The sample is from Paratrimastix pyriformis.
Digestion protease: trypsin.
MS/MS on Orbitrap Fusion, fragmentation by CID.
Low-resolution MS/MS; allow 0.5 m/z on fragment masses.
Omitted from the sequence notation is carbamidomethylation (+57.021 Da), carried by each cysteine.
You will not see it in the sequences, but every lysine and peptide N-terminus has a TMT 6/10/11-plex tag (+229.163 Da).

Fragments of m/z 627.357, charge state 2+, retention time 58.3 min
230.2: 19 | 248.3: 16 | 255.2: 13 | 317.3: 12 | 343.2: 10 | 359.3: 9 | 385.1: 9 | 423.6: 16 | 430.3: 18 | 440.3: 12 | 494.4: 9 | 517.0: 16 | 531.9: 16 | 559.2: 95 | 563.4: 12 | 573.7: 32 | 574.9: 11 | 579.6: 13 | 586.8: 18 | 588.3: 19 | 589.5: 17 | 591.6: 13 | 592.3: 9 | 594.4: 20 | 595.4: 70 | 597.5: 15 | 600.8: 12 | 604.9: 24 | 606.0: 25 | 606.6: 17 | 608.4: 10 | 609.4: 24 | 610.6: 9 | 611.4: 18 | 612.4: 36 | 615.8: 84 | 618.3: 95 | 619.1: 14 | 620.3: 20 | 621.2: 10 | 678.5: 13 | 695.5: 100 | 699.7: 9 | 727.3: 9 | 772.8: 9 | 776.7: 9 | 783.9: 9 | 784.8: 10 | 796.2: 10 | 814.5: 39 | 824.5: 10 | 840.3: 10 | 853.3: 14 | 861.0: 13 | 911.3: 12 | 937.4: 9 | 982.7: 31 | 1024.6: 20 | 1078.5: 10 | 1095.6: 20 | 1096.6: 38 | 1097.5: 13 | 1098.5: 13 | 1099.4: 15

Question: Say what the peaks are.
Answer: 343.2 is y(3) +APR, 440.3 is y(4) +P, 695.5 is y(7) +PAS, 824.5 is y(8) +E, 937.4 is y(9) +L, 317.3 is b(1) +S, 430.3 is b(2) +L, 559.2 is b(3) +E, 814.5 is b(6) +PAS, 982.7 is b(8) +PA, 255.2 is y(2)-NH3 or y(5)-H2O++, 618.3 is p-H2O++

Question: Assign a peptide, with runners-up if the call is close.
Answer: SLEPASPAPR, very strong, 99%

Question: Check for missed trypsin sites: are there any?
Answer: Count: 0.

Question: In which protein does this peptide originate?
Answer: Member of the kelch motif protein family (PAPYR_4017, A0ABQ8UT72), residues 353 to 362.